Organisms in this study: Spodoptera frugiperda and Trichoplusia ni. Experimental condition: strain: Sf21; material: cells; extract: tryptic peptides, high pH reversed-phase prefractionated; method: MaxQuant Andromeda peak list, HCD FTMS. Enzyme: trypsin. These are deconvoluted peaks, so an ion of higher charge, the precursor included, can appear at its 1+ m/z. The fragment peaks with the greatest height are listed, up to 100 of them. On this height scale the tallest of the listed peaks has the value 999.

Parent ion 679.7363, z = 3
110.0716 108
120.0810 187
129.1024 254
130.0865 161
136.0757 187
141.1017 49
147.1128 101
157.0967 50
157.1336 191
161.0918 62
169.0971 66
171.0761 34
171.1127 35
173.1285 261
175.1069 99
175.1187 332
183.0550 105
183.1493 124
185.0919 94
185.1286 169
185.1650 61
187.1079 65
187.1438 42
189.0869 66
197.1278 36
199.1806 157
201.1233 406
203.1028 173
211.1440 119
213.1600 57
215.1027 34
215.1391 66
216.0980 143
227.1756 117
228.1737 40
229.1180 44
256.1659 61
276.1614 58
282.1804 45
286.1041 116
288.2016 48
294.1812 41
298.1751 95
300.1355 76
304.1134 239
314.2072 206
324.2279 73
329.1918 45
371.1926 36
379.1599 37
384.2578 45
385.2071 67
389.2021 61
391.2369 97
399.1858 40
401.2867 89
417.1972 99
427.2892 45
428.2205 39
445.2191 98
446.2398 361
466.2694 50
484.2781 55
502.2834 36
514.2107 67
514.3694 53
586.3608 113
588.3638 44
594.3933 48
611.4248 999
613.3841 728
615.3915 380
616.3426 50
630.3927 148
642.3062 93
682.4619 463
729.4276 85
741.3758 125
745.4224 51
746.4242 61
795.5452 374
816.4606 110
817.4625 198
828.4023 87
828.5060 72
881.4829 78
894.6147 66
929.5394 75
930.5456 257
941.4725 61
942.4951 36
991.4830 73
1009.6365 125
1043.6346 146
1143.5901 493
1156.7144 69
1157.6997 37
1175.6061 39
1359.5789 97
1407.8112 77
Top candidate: TTISVKPDSVDVLAPILLR, 99%
Formula: C92H161N23O28
Mass error: -0.5 ppm
Intensity explained: 32%
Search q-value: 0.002
Protein: Phosphopantothenate--cysteine ligase (LOC118269761, A0A2H1WU78)
Residues: 117-135
Measured neutral mass: 2036.187 Da
Peptide ends: one end was not made by the enzyme
Residues whose order the peaks leave open: I3-V5, P7-V10
Fragment ions: y1 at 175.1187; y2 at 288.2016; y3 at 401.2867; y4 at 514.3694; y5 at 611.4248; y6 at 682.4619; y7 at 795.5452; y8 at 894.6147; y9 at 1009.6365; y13 at 1407.8112; b2 at 203.1028; b5 at 502.2834; b11 at 1143.5901; y3-NH3 at 384.2578; y5-NH3 at 594.3933; b2-H2O at 185.0919; b3-H2O at 298.1751; b4-H2O at 385.2071; b5-H2O at 484.2781; a2 at 175.1069; LAP internal at 282.1804; PIL internal at 324.2279; PDSV internal at 399.1858; PDSVD internal at 514.2107